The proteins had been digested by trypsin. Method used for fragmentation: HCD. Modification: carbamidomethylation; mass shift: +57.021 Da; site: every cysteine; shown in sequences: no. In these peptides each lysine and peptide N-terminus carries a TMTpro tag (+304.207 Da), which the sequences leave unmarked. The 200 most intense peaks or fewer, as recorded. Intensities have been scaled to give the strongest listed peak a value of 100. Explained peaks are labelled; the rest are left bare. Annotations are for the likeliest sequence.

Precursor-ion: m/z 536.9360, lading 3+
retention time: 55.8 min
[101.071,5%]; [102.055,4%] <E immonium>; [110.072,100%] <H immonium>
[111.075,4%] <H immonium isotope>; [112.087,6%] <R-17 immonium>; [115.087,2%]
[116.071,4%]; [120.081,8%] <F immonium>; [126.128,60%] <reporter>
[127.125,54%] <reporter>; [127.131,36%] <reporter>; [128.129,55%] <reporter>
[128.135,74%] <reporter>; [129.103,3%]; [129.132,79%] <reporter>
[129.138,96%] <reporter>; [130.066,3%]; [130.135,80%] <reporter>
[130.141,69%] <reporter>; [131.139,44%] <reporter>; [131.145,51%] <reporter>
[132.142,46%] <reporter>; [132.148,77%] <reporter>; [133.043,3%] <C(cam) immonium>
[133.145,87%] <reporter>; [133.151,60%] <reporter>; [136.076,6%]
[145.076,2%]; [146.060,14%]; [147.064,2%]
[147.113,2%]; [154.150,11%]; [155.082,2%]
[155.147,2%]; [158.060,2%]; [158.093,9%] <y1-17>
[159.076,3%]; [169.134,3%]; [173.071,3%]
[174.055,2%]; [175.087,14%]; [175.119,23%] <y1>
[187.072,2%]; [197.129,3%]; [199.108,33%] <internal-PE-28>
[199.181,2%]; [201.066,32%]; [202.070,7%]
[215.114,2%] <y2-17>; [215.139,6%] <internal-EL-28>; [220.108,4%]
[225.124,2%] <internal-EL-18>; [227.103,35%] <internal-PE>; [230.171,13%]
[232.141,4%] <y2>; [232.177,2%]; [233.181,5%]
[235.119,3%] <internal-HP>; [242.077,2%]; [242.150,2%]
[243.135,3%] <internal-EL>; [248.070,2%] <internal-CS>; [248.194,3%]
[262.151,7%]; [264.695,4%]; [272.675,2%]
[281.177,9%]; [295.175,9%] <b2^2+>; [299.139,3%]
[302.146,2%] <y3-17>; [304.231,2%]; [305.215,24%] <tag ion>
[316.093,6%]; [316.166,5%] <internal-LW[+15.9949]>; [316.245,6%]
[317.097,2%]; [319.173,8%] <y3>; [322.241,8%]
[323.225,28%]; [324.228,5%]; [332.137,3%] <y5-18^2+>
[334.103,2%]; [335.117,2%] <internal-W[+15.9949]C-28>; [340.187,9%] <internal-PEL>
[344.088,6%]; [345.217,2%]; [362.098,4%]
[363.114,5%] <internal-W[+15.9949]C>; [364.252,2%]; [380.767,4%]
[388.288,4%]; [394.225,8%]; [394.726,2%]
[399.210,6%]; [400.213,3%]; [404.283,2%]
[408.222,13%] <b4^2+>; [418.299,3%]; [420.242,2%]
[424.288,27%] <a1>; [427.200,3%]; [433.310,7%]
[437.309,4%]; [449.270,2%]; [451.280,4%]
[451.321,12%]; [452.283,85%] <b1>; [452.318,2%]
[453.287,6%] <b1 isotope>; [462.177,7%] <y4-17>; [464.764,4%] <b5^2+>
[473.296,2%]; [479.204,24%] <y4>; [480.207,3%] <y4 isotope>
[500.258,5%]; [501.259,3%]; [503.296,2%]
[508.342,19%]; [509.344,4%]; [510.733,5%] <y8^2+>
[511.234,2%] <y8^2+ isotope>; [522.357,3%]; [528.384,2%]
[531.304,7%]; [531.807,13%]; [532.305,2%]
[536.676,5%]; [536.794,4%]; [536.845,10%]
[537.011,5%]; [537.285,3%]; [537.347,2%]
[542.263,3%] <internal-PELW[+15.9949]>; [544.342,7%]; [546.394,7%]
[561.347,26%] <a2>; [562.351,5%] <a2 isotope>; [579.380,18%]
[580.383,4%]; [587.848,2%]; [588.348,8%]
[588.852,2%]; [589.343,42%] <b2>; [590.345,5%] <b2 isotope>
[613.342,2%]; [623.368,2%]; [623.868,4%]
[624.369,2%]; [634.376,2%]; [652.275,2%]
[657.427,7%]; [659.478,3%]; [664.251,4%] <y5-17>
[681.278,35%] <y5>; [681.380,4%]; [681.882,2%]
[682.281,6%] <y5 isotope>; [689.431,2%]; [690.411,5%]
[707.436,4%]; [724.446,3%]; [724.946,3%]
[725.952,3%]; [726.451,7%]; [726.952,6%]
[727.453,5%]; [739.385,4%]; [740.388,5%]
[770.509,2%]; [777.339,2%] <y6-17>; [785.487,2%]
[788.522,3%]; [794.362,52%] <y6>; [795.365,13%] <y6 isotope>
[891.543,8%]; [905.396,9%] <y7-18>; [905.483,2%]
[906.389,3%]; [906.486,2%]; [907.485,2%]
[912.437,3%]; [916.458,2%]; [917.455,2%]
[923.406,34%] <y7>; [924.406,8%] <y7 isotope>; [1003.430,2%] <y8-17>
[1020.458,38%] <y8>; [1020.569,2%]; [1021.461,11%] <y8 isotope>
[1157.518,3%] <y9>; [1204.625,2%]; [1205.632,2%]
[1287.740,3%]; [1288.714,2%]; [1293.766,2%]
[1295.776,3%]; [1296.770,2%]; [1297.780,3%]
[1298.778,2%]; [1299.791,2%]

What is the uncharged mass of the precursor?
Subtract 1.00728 from the m/z and multiply the result by 3: 1607.786 Da.

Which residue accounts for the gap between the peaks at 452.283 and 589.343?
Difference 137.060, in line with histidine (H) (residue mass 137.059).

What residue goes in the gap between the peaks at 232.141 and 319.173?
Gap: 87.032 | Match: serine (S) | Residue mass: 87.032

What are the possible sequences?
FHPELW[+15.9949]CSGR (90%)

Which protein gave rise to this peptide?
Inositol 1,4,5-trisphosphate receptor-interacting protein (ITPRIP, Q8IWB1, Homo sapiens), residues 222 to 231.